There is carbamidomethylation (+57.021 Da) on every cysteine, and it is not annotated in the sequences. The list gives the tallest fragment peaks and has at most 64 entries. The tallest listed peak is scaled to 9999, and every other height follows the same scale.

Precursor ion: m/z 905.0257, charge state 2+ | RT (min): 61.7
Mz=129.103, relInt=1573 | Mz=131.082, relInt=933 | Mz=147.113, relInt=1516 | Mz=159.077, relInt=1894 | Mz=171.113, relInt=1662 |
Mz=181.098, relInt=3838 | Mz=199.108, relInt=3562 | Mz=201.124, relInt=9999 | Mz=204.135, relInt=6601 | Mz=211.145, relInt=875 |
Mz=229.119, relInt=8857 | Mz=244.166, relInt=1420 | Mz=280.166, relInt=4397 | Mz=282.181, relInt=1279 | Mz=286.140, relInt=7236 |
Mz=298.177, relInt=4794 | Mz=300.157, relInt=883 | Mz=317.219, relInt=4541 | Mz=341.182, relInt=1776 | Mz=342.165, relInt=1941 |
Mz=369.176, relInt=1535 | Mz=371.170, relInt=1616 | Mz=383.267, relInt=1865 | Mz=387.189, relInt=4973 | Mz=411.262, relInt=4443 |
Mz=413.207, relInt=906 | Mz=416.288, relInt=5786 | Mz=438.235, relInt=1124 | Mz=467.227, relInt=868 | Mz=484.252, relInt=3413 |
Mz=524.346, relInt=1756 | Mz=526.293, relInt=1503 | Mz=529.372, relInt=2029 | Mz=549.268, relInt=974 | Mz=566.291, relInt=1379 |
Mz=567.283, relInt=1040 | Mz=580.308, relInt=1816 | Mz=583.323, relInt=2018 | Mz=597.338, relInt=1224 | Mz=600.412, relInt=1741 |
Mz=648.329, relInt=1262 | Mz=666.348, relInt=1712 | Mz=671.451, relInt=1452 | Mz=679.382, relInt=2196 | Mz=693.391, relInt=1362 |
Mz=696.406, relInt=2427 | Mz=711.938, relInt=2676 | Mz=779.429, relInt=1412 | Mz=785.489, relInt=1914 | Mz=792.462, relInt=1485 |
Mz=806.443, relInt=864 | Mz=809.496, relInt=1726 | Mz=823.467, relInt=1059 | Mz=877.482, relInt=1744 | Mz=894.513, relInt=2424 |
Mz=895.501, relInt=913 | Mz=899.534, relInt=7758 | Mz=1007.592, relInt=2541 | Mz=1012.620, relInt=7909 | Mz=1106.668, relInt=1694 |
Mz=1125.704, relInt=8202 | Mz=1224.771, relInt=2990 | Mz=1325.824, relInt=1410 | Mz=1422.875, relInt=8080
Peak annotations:
y1: 147.113
y2: 204.135
y3: 317.219
y4: 416.288
y5: 529.372
y6: 600.412
y7: 671.451
y8: 785.489
y9: 899.534
y10: 1012.620
y11: 1125.704
y12: 1224.771
y13: 1325.824
y14: 1422.875
y14++: 711.938
b2: 229.119
b3: 286.140
b4: 387.189
y1-H2O: 129.103
b4-H2O: 369.176
b6-H2O: 567.283
b7-H2O: 666.348
b8-H2O: 779.429
a2: 201.124
GT-CO internal: 131.082
GT internal: 159.077
LG internal: 171.113
TP-H2O internal: 181.098
TP internal: 199.108
PTV-H2O internal: 280.166
PTV internal: 298.177
TPT internal: 300.157
NNAA internal: 371.170
IVIG internal: 383.267
PTVL internal: 411.262
PTVLI internal: 524.346
Match: DLGTPTVLINNAAIVIGK
Confidence in the match: 0.99
Molecular formula: C81H141N21O25
Theoretical neutral mass: 1808.0407 Da
Precursor mass error: -2.2 ppm
Bonds covered: 16 of 17
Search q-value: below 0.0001
Protein match: Ketoreductase domain-containing protein (FUG_LOCUS289683, A0A2H3FUH8)
Organism: Gibberella zeae
Order taken from the database: D1-L2

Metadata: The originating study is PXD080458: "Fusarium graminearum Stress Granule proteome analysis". The sample was prepared from Fusarium graminearum. Sample conditions: extract: stress granule-enriched fraction. Proteins were digested with trypsin. Note that the instrument was Q Exactive.